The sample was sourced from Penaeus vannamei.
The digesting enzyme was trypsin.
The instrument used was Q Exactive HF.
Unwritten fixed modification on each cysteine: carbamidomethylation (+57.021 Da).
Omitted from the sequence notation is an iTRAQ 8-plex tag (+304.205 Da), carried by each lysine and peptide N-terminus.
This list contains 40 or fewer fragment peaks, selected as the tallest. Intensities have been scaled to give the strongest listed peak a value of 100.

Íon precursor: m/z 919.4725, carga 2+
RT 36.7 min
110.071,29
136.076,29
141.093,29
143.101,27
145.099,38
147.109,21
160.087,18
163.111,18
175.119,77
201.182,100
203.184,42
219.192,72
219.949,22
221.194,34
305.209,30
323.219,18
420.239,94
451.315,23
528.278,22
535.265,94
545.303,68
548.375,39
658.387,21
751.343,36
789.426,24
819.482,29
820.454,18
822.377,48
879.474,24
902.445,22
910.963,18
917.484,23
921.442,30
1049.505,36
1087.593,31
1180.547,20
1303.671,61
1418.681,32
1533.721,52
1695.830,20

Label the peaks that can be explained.
175.12 y1 | 545.30 y5 | 658.39 y6 | 789.43 y7 | 917.48 y8 | 1087.59 y10 | 1303.67 y12 | 1418.68 y13 | 420.24 b1 | 535.27 b2 | 751.34 b4 | 822.38 b5 | 921.44 b6 | 1049.51 b7 | 1180.55 b8 | 528.28 y5-NH3 | 910.96 parent-NH3(2+)

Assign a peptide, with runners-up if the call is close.
DDSEAVQMLPTATR
How sure: near certain
Other possibilities: nothing close

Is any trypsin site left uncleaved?
There are none.

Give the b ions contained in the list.
b1, b2, b4, b5, b6, b7 and b8.

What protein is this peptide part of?
Uncharacterized protein (C7M84_009312, A0A423T784), residues 288 to 301.

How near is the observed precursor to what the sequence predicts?
That is an error of +6.0 ppm, since the calculated m/z is 919.4670.